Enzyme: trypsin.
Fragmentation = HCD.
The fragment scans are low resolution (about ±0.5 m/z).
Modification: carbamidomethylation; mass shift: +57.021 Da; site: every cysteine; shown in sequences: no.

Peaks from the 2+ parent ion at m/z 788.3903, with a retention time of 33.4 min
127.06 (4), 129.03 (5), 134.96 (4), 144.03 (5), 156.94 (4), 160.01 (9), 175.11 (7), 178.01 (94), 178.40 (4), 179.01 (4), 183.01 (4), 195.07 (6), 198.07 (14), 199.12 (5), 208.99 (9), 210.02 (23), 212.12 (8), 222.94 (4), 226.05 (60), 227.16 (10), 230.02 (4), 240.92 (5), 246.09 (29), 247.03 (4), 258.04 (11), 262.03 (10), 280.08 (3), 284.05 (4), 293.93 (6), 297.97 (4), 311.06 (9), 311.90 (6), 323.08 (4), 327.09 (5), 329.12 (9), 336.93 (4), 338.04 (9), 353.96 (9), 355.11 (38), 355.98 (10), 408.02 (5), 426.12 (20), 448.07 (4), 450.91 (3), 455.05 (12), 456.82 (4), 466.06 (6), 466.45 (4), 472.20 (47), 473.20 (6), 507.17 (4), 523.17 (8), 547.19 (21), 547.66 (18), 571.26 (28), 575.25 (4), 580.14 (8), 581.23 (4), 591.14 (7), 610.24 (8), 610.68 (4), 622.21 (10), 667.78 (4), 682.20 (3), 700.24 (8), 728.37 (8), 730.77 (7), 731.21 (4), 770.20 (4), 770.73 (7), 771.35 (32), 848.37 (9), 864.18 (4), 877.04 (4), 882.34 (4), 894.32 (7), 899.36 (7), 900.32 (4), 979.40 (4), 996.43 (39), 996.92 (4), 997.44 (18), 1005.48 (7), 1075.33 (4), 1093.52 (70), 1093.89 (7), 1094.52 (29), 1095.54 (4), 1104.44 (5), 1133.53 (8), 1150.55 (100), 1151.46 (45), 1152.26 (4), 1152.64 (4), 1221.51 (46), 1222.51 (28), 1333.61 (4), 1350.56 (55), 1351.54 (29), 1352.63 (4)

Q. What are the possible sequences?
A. PQEAGPPQAEVPEAR (0.99)

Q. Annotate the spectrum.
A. 1150.55 y11, 1093.52 y10, 226.05 b2, 1350.56 y13, 472.20 y4, 1221.51 y12, 1151.46 y11 13C, 996.43 y9, 355.11 b3, 771.35 y7, 1351.54 y13 13C, 246.09 y2, 1222.51 y12 13C, 571.26 y5, 547.19 y10++, 426.12 b4, 198.07 a2, 355.98 b3 13C, 848.37 a9, 208.99 b2-NH3, 338.04 b3-NH3, 580.14 b6, 1133.53 y11-NH3, 700.24 y6, 1005.48 b10, 175.11 y1, 899.36 y8, 473.20 y4 13C, 466.06 b5-NH3, 1104.44 b11, 327.09 a3, 979.40 y9-NH3, 1333.61 y13-NH3, 882.34 y8-NH3, 900.32 y8 13C, 581.23 b6 13C, 682.20 y6-H2O